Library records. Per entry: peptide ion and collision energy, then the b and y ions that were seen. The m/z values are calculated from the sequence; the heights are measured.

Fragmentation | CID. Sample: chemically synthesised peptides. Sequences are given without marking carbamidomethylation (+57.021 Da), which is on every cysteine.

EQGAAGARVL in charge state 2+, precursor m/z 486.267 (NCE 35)
231.170 [200] y(2)
258.108 [60] b(2)
293.687 [20] y(6)++
315.130 [20] b(3)
329.206 [20] y(7)++
357.716 [60] y(8)++
371.186 [50] b(8)++
386.167 [90] b(4)
387.271 [260] y(3)
420.720 [410] b(9)++
421.746 [130] y(9)++
457.204 [230] b(5)
458.309 [230] y(4)
514.226 [30] b(6)
515.330 [999] y(5)
585.263 [50] b(7)
586.367 [470] y(6)
657.404 [60] y(7)
714.426 [190] y(8)
741.364 [70] b(8)
840.432 [60] b(9)
842.484 [30] y(9)

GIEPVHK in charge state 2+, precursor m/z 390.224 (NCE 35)
147.113 [110] y(1)
171.113 [470] b(2)
240.650 [20] y(4)++
284.172 [100] y(2)
300.155 [130] b(3)
305.171 [130] y(5)++
317.171 [20] b(6)++
361.713 [160] y(6)++
383.240 [40] y(3)
397.208 [10] b(4)
480.293 [999] y(4)
496.277 [50] b(5)
609.336 [869] y(5)
633.336 [190] b(6)

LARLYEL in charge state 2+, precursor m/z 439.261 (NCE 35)
132.102 [110] y(1)
185.128 [50] b(2)
227.660 [10] b(4)++
261.145 [70] y(2)
309.192 [20] b(5)++
341.230 [80] b(3)
347.200 [20] y(5)++
373.713 [529] b(6)++
382.719 [50] y(6)++
424.208 [200] y(3)
454.314 [90] b(4)
537.292 [490] y(4)
617.377 [430] b(5)
693.393 [100] y(5)
746.420 [999] b(6)
764.430 [60] y(6)

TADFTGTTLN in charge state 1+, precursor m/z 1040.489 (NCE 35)
448.240 [37] y(4)
505.262 [55] y(5)
536.235 [19] b(5)
593.257 [37] b(6)
606.309 [130] y(6)
694.304 [204] b(7)
753.378 [92] y(7)
795.352 [370] b(8)
868.405 [92] y(8)
908.436 [999] b(9)

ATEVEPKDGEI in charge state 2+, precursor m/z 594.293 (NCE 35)
302.135 [100] b(3)
394.195 [10] y(7)++
401.203 [220] b(4)
433.193 [20] y(4)
435.714 [30] b(8)++
464.225 [50] b(9)++
508.251 [220] y(9)++
528.746 [579] b(10)++
530.246 [589] b(5)
558.775 [60] y(10)++
561.288 [100] y(5)
658.341 [999] y(6)
755.393 [10] b(7)
787.383 [430] y(7)
870.420 [10] b(8)
886.452 [270] y(8)
927.442 [70] b(9)
1015.494 [90] y(9)
1056.484 [290] b(10)

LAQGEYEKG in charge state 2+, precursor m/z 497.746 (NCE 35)
185.128 [200] b(2)
204.134 [100] y(2)
313.187 [150] b(3)
333.177 [80] y(3)
370.208 [40] b(4)
405.685 [999] y(7)++
441.204 [110] y(8)++
460.230 [110] b(8)++
625.283 [90] y(5)
662.314 [50] b(6)
682.304 [889] y(6)
791.357 [190] b(7)
810.363 [739] y(7)
881.400 [160] y(8)

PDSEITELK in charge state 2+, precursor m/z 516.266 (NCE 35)
213.087 [290] b(2)
260.197 [380] y(2)
300.119 [160] b(3)
302.189 [20] y(5)++
389.239 [20] y(3)
410.227 [10] y(7)++
429.162 [430] b(4)
467.740 [180] y(8)++
490.287 [699] y(4)
542.246 [130] b(5)
603.371 [300] y(5)
643.293 [40] b(6)
732.414 [150] y(6)
772.336 [280] b(7)
819.446 [999] y(7)
885.420 [70] b(8)
934.473 [500] y(8)

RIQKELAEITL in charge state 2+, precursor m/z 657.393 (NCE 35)
233.150 [100] y(2)
270.192 [40] b(2)
328.198 [40] b(5)++
346.234 [30] y(3)
384.740 [50] b(6)++
398.251 [400] b(3)
420.259 [40] b(7)++
475.276 [100] y(4)
484.780 [220] b(8)++
526.346 [539] b(4)
541.322 [999] b(9)++
546.313 [20] y(5)
579.342 [10] y(10)++
591.846 [519] b(10)++
768.473 [180] b(6)
788.440 [10] y(7)
839.510 [180] b(7)
916.535 [10] y(8)
968.552 [260] b(8)
1081.636 [210] b(9)
1182.684 [10] b(10)

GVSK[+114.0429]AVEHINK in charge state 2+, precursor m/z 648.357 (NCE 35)
244.129 [70] b(3)
261.156 [230] y(2)
374.240 [120] y(3)
461.741 [20] b(8)++
486.267 [90] b(4)
511.299 [380] y(4)
518.283 [90] b(9)++
526.796 [230] y(8)++
557.304 [140] b(5)
570.312 [999] y(9)++
575.304 [100] b(10)++
619.846 [180] y(10)++
640.341 [370] y(5)
656.373 [70] b(6)
739.410 [360] y(6)
785.415 [170] b(7)
810.447 [569] y(7)
922.474 [180] b(8)
1035.558 [420] b(9)
1052.585 [50] y(8)
1139.617 [60] y(9)
1149.601 [180] b(10)

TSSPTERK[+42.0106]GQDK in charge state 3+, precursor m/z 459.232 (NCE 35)
189.087 [80] b(2)
262.140 [20] y(2)
390.198 [10] y(3)
447.220 [729] y(4)
451.738 [40] y(7)++
474.219 [70] b(5)
502.262 [10] y(8)++
550.788 [220] y(9)++
557.778 [20] b(10)++
594.304 [999] y(10)++
615.292 [10] b(11)++
637.820 [110] y(11)++